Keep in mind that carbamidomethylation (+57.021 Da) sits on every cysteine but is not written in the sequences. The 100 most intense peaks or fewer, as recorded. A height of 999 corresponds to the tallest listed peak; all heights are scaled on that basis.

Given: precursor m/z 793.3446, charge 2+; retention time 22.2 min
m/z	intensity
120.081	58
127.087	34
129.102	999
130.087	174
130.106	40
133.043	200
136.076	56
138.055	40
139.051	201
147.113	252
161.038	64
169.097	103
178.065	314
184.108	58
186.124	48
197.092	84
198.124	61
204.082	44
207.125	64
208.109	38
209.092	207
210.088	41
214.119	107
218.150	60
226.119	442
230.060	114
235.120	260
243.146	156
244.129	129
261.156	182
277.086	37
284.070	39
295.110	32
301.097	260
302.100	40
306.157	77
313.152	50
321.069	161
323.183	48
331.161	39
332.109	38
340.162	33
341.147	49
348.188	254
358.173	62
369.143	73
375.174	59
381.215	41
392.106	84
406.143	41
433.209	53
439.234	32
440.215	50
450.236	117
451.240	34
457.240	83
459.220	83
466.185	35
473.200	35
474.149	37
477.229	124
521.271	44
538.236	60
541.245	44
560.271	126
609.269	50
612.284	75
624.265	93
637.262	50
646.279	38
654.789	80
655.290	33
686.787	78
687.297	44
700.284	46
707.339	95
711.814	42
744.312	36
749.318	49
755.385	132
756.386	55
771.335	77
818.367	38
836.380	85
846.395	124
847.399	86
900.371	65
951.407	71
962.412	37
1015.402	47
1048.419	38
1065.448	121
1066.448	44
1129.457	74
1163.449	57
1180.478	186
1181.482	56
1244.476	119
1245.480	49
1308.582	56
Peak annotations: immonium F 120.081, y(1)-18 129.102, y(1)-17 130.087, y(1)-18 iso1 130.106, y(1) 147.113, a(2) 186.124, b(2)-17 197.092, b(2) 214.119, y(2)-18 243.146, y(2)-17 244.129, y(2) 261.156, y(3)-17 331.161, y(3) 348.188, int NKD 358.173, b(4)-18 439.234, b(4)-17 440.215, b(4) 457.240, y(4)-18 459.220, b(8)-17^2+ 473.200, int DNDE 474.149, y(4) 477.229, y(5)-64 560.271, y(5) 624.265, y(11)-64^2+ 654.789, y(11)-64^2+ iso1 655.290, y(11)^2+ 686.787, y(6)-64 707.339, y(6) 771.335, y(7)-64 836.380, y(7) 900.371, y(8)-64 951.407, b(8) 962.412, y(8) 1015.402, y(9)-64 1065.448, y(9)-64 iso1 1066.448, y(9) 1129.457, y(10)-64 1180.478, y(10)-64 iso1 1181.482, y(10) 1244.476, y(10) iso1 1245.480
Putative peptide: VNKDNDEFM[+15.9949]ESNK
P(correct): 0.99
Alternative assignments: none found
Mods: oxidation on M9; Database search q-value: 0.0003

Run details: The proteins underwent trypsin digestion. Fragmentation: HCD; instrument: Q Exactive.